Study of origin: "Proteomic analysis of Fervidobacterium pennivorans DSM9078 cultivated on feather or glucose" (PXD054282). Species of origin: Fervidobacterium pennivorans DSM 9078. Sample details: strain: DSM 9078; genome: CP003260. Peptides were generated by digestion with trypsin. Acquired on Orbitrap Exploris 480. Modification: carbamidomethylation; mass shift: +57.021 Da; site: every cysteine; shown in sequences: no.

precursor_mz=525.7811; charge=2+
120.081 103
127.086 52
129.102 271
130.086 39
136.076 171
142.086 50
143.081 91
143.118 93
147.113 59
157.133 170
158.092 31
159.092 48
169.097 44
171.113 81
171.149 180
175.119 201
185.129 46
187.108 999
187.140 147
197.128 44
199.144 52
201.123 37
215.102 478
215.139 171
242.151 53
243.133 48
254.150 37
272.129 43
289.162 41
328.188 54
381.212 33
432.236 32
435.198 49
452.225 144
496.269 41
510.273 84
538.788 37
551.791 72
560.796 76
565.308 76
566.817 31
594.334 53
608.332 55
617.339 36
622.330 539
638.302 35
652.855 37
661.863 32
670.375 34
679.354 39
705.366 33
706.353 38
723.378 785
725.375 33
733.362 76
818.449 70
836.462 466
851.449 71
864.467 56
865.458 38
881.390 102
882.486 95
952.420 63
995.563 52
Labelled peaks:
175.119: y1+ +R
289.162: y2+ +N
452.225: y3+ +Y
565.308: y4+ +L
622.330: y5+ +G
723.378: y6+ +T
836.462: y7+ +L
215.102: b2+ +DV
328.188: b3+ +L
158.092: y1-NH3+
435.198: y3-NH3+
705.366: y6-H2O+
706.353: y6-NH3+
818.449: y7-H2O+
187.108: a2+
143.118: internal-GL-CO
171.113: internal-GL
197.128: internal-LT-H2O
215.139: internal-LT
136.076: immonium Y
Leading candidate: DVLTGLYNR [secure, 99%]
Chemical formula: C46H75N13O15; Calculated mass: 1049.5506 Da; Backbone bonds with an ion: 7 of 8; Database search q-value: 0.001; Observed mass: 1049.548 Da